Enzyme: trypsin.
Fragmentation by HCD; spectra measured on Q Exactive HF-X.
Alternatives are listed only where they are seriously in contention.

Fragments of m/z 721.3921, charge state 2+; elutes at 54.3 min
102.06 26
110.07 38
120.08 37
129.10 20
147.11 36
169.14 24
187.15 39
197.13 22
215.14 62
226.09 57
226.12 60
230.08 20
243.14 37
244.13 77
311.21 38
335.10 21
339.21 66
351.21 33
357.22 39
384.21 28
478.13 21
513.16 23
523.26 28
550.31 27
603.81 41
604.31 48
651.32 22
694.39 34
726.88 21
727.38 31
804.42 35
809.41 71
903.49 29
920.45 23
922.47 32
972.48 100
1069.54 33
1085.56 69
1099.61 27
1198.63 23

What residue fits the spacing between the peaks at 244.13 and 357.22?
A residue mass of 113.08, that of leucine or isoleucine (L/I), matches the observed gap of 113.09.

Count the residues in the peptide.
It has 13 residues.

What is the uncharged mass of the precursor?
Take the m/z, subtract 1.00728, multiply what remains by 2, and you get 1440.770 Da.

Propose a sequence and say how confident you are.
AATILYN(deam)AFDTIK
Reliability: high, 99%
Competing matches: n/a

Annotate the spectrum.
y8: 972.48
b3: 244.13
y7: 809.41
y9: 1085.56
b4-H2O: 339.21
internal TI: 215.14
b3-H2O: 226.12
internal TI-CO: 187.15
b4: 357.22
Imm-F: 120.08
y1: 147.11
y6: 694.39
internal TI-H2O: 197.13
y1-H2O: 129.10

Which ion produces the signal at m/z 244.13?
m/z 244.13: b3, the first 3 residues (AAT), charge 1+.

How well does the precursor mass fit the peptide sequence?
Taking 721.3823 as the calculated m/z, the error equals +13.6 ppm.

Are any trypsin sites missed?
None present.

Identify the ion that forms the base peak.
Ion: y8. m/z: 972.48. Corresponds to the last 8 residues (YNAFDTIK), charge 1+.